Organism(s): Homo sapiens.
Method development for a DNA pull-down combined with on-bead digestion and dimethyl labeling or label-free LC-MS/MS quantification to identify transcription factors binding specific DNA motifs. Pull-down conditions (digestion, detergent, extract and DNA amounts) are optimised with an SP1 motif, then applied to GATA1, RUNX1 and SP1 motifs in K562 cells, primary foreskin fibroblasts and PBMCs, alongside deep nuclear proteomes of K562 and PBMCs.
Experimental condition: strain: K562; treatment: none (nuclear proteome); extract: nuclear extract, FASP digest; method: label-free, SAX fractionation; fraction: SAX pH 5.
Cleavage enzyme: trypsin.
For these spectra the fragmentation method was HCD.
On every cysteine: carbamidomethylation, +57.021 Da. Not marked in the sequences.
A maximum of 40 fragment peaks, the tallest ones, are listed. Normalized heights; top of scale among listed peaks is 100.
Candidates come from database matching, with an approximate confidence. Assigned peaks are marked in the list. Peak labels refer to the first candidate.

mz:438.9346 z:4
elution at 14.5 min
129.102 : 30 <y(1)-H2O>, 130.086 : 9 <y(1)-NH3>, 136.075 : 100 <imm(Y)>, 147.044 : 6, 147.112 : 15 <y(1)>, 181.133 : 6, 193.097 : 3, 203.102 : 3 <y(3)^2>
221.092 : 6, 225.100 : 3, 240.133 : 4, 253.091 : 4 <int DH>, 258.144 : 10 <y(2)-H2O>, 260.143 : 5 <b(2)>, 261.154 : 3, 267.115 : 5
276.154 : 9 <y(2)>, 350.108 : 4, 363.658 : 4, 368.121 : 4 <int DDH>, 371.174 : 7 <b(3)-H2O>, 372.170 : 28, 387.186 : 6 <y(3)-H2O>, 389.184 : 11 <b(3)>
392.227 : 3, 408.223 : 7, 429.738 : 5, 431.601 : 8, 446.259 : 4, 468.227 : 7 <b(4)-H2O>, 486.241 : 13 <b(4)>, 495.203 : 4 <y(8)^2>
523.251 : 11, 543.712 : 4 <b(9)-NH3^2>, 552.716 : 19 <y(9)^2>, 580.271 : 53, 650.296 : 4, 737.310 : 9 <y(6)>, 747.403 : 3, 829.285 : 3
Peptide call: KMEPYDDHSNMEEK
Certainty: 0.99
Alternatives: none found
Theoretical neutral mass: 1751.7131 Da | Source protein: HAUS augmin-like complex subunit 6 (HAUS6, Q7Z4H7) | Taxon: Homo sapiens | Precursor neutral mass: 1751.709 Da | Residues the ladder does not order: K1-M2, D7-H8, S9-M11